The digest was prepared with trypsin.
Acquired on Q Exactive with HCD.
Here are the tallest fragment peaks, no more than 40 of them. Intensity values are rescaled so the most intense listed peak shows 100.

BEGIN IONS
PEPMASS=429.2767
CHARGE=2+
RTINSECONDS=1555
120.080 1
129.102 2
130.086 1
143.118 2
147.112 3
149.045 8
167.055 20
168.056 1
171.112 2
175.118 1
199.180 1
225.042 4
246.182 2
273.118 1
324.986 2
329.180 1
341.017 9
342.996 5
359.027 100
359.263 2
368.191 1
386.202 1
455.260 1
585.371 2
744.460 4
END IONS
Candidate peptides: {"LGNTILVK": 0.90}
Modifications: none
Theoretical neutral mass: 856.5382 Da
Precursor error: +0.7 ppm
Cleavages seen: 6 of 7
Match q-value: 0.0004
Observed mass: 856.539 Da
Assigned peaks:
744.460	y7
147.112	y1
171.112	b2
143.118	a2
246.182	y2
129.102	y1-H2O
359.263	y3
130.086	y1-NH3
368.191	b4-H2O
386.202	b4